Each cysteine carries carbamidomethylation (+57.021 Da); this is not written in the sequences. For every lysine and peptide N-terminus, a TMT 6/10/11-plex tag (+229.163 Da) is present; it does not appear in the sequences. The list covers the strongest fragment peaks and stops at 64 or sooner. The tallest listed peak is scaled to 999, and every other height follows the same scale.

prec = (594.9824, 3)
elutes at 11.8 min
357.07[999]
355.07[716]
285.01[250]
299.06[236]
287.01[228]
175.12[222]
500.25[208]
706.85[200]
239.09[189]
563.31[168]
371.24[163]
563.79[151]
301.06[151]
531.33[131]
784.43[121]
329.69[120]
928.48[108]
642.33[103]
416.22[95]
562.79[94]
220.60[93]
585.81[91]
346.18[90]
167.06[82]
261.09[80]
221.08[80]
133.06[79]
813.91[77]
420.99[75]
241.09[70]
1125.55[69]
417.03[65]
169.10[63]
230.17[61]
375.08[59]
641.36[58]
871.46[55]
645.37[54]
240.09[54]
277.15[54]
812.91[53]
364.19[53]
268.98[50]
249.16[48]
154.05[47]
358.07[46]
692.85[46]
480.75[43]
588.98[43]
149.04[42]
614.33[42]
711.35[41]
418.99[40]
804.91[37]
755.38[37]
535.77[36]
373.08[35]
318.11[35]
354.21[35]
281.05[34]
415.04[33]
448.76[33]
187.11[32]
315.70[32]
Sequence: SGQRPEDAVNEPVR
Conf.: 0.99
Mass error: +1.7 ppm; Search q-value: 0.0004; Measured neutral mass: 1781.925 Da; Specificity: one end was not made by the enzyme
Fragment annotation: 175.12 is y1, 230.17 is tag ion, 329.69 is b4²⁺, 354.21 is y3-NH3, 371.24 is y3, 500.25 is b7²⁺, 535.77 is b8²⁺, 588.98 is precursor-H2O³⁺, 614.33 is y5, 641.36 is b4-NH3, 642.33 is b10²⁺, 706.85 is b11²⁺, 755.38 is b12²⁺, 784.43 is y7, 804.91 is b13²⁺, 1125.55 is y10

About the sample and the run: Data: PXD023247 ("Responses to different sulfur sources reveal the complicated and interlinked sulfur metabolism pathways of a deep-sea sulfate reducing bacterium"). Sample species: Oceanidesulfovibrio marinus. Sample details: run type: fraction series; strain: CS1; material: cells. The protein sample was treated with trypsin for digestion. The spectra come from Q Exactive Plus, and fragmentation was by HCD.